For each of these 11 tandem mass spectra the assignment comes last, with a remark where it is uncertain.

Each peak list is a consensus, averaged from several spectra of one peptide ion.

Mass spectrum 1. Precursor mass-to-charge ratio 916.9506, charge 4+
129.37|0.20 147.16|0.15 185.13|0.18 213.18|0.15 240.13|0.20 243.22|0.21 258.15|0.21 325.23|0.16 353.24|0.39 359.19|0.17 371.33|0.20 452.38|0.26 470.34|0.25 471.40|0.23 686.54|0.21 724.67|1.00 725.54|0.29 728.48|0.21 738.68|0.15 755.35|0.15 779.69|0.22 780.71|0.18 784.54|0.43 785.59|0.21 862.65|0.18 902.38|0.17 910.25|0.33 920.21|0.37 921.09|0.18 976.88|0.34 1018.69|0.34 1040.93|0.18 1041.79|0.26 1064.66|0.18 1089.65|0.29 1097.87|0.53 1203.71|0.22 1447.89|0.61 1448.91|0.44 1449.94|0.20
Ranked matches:
1. EQLVEEGPNN[Deamidated]NFVLELDFEPFNASFPRPSLSK	30%
2. EQLVEEGPN[Deamidated]NNFVLELDFEPFNASFPRPSLSK	30%
3. EQLVEEGPNNN[Deamidated]FVLELDFEPFNASFPRPSLSK	30%
4. EQLVEEGPNNNFVLELDFEPFN[Deamidated]ASFPRPSLSK	10%
Same sequence; the site is what is uncertain.
Species: Zea mays
Annotation (best match):
724.67 → y13(2+)
1447.89 → y13
1097.87 → y19(2+)
1448.91 → y13 M+1
784.54 → y7
353.24 → b3-H2O
920.21 → y16(2+)
976.88 → y17(2+)
1018.69 → y9
1089.65 → y10
452.38 → b4-H2O
470.34 → b4
1203.71 → y11
728.48 → b6
258.15 → b2
785.59 → y7 M+1
240.13 → b2-H2O
371.33 → b3
862.65 → y15(2+)
1040.93 → y18(2+)
147.16 → y1

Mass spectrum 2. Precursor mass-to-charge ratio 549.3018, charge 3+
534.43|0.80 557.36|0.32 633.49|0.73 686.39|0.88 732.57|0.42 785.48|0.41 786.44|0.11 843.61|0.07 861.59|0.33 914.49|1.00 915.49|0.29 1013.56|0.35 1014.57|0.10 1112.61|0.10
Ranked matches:
1. ARVDDEVEVVLVFR	90%
Calculated mass: 1644.8835 Da
Bond coverage: 6 of 13
Annotation:
914.49 → b8
686.39 → b6
534.43 → y4
633.49 → y5
732.57 → y6
785.48 → b7
1013.56 → b9
861.59 → y7
557.36 → b5
915.49 → b8 M+1
786.44 → b7 M+1
1112.61 → b10
1014.57 → b9 M+1
843.61 → y7-H2O

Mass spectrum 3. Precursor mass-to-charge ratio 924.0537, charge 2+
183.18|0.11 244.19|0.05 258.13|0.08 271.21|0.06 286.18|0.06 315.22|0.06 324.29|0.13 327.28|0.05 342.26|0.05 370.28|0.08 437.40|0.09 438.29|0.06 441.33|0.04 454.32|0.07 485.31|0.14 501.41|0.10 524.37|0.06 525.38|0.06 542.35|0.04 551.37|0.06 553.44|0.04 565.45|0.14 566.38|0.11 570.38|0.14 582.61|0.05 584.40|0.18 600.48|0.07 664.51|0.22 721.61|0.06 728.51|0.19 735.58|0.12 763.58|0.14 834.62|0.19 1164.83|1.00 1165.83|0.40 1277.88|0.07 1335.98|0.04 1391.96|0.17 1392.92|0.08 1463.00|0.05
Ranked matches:
1. AVVDAGGLPILIGAVVAPSK	90%
Calculated mass: 1846.0928 Da
Bond coverage: 7 of 19
Annotation:
1164.83 → y12
1165.83 → y12 M+1
728.51 → y8
1391.96 → y15
485.31 → a6
570.38 → b7
501.41 → y5
1392.92 → y15 M+1
1277.88 → y13
600.48 → y6
525.38 → y11-H2O(2+)
1463.00 → y16
553.44 → b7-NH3
542.35 → a7

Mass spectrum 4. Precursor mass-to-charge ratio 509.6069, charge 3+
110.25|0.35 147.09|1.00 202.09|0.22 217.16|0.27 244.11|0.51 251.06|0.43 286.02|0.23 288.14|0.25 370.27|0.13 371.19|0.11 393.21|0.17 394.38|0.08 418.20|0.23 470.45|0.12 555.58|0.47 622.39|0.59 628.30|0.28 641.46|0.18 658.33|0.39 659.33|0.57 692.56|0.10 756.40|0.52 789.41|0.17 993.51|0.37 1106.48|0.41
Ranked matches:
1. AIVHLSSDEDLLSK	90%
Calculated mass: 1525.7988 Da
Bond coverage: 5 of 13
Annotation:
147.09 → y1
622.39 → y11(2+)
1106.48 → y10
993.51 → y9
110.25 → immonium H
217.16 → y2-NH3
288.14 → y5(2+)
393.21 → a4

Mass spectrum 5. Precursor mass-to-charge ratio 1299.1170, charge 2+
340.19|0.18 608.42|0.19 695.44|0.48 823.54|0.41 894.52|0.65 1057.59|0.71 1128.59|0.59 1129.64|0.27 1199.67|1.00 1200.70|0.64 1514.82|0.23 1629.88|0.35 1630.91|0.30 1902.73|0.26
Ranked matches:
1. ADVGVGPVSWDDTVAAYAQSYAAQR	90%
Calculated mass: 2596.2194 Da
Bond coverage: 8 of 24
Annotation:
1199.67 → y11
1057.59 → y9
894.52 → y8
1200.70 → y11 M+1
1128.59 → y10
695.44 → y6 or b8
823.54 → y7
1629.88 → y15
1630.91 → y15 M+1
1129.64 → y10 M+1
1514.82 → y14
608.42 → y5

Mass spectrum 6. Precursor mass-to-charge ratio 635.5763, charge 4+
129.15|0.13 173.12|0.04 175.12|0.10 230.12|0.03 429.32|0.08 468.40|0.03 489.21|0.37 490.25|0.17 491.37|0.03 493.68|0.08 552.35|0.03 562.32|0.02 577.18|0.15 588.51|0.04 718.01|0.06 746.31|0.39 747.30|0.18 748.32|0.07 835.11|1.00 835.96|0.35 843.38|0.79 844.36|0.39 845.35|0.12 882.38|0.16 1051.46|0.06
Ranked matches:
1. ATVRPLTRPEAGNDAFPAVSPC[Carbamidomethyl]GR	90%
Calculated mass: 2538.2761 Da
Bond coverage: 6 of 23
Annotation:
843.38 → y8
746.31 → y7
844.36 → y8 M+1
489.21 → y4
747.30 → y7 M+1
175.12 → y1
493.68 → b14(3+)
173.12 → b2

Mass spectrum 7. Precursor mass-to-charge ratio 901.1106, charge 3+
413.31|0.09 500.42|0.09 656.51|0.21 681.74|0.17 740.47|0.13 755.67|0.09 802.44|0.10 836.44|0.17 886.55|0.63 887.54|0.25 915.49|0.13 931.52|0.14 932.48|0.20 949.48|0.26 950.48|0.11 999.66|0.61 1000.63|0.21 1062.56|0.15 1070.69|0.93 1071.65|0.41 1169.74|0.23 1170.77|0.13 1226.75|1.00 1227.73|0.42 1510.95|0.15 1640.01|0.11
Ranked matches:
1. [Acetyl]-C[Carbamidomethyl]EC[Carbamidomethyl]KN[Deamidated]TLIEGGGIGVAIETATSHIK	70%
2. C[Carbamidomethyl]EC[Carbamidomethyl]K[Acetyl]N[Deamidated]TLIEGGGIGVAIETATSHIK	15%
Same sequence; the site is what is uncertain.
Annotation (best match):
1226.75 → y12
1070.69 → y10
886.55 → y8
999.66 → y9
1227.73 → y12 M+1
1071.65 → y10 M+1
949.48 → b7
887.54 → y8 M+1
1169.74 → y11
1000.63 → y9 M+1
656.51 → y6
932.48 → b7-NH3
836.44 → b6
681.74 → b12(2+)
1062.56 → b8
1510.95 → y16
931.52 → b7-H2O
1170.77 → y11 M+1
740.47 → y7-NH3
1640.01 → y17
950.48 → b7 M+1
500.42 → y9(2+)

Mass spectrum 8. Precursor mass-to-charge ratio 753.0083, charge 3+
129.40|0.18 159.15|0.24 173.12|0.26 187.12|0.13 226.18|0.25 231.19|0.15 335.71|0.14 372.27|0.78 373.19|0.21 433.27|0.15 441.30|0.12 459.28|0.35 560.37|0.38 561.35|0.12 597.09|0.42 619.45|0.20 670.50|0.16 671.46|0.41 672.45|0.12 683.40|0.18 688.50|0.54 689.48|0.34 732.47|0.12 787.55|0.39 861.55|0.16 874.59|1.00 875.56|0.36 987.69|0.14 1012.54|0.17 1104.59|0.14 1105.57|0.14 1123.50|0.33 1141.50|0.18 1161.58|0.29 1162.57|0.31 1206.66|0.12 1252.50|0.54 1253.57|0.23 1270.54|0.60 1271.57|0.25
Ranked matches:
1. EESIEHEGDDEISVQTSPQK	90%
Calculated mass: 2256.0030 Da
Bond coverage: 7 of 19
Annotation:
874.59 → y8
372.27 → y3
1270.54 → b11
688.50 → y6
1252.50 → b11-H2O
787.55 → y7
560.37 → y5
875.56 → y8 M+1
459.28 → y4 or b4
1123.50 → b10-H2O
1271.57 → b11 M+1
1253.57 → b11-H2O M+1
373.19 → y3 M+1
683.40 → b12-H2O(2+)
1141.50 → b10
670.50 → y6-H2O
231.19 → a2
987.69 → y9
441.30 → b4-H2O or y4-H2O
561.35 → y5 M+1

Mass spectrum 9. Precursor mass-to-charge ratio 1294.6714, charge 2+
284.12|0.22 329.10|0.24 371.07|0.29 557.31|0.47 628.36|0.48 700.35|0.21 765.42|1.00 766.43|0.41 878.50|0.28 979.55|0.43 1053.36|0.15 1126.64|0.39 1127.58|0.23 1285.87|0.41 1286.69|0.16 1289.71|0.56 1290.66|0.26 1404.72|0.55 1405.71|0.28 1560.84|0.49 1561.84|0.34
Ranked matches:
1. DTLIEQAEQGVDYFTIHAGVLLR	90%
Calculated mass: 2587.3282 Da
Bond coverage: 10 of 22
Annotation:
765.42 → y7
1289.71 → y11
1404.72 → y12
1560.84 → y14
628.36 → y6
557.31 → y5
979.55 → y9
766.43 → y7 M+1
1285.87 → precursor-H2O(2+)
1126.64 → y10
1561.84 → y14 M+1
1405.71 → y12 M+1
878.50 → y8
1290.66 → y11 M+1
1127.58 → y10 M+1
700.35 → b6

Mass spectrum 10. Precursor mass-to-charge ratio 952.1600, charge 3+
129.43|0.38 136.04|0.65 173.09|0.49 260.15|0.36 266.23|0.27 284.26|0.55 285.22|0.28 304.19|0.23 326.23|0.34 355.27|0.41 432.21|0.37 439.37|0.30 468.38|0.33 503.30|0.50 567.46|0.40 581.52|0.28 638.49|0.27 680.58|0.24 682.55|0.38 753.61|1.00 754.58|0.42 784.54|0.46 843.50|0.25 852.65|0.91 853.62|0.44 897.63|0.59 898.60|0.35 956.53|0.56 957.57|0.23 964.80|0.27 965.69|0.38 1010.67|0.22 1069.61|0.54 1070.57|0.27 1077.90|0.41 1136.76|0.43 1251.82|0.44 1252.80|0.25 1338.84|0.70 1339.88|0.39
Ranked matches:
1. [Acetyl]-EMQ[Deamidated]AKPDLIIGNYSDGNLVATLLAHK	99%
Calculated mass: 2853.4582 Da
Bond coverage: 16 of 25
Species: Zea mays
Annotation:
753.61 → y7
852.65 → y8
1338.84 → y13
136.04 → immonium Y
956.53 → b8
284.26 → y2
1069.61 → b9
503.30 → b4
853.62 → y8 M+1
1251.82 → y12
1136.76 → y11
754.58 → y7 M+1
355.27 → y3
1339.88 → y13 M+1
682.55 → y6
965.69 → y9
432.21 → b3
468.38 → y4
581.52 → y5
266.23 → y2-H2O
1070.57 → b9 M+1
843.50 → b7
1252.80 → y12 M+1
957.57 → b8 M+1

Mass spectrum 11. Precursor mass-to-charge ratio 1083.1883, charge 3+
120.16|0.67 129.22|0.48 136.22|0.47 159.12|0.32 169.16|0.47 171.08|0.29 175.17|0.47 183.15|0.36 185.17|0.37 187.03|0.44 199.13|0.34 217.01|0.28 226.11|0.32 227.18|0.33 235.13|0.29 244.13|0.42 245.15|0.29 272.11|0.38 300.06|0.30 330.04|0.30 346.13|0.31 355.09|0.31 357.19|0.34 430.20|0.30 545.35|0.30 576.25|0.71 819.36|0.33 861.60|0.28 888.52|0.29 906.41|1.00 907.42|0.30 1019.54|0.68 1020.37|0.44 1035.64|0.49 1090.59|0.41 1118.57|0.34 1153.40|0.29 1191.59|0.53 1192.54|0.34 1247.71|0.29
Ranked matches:
1. EGLFFSGPALVFEGEESM[Oxidation]ITAISENPANFK	90%
Calculated mass: 3246.5431 Da
Bond coverage: 7 of 29
Annotation:
906.41 → y8 or b9
576.25 → y5
1019.54 → y9 or b10
120.16 → immonium F
1191.59 → y11
187.03 → b2
1090.59 → y10
272.11 → a3
1192.54 → y11 M+1
1118.57 → b11
819.36 → y7
159.12 → a2
430.20 → b4-NH3
300.06 → b3
888.52 → b9-H2O or y8-H2O
1247.71 → b12-H2O

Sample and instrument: The sample was obtained from Zea mays. Fragmented by HCD. The fragment scans are low resolution (about ±0.5 m/z).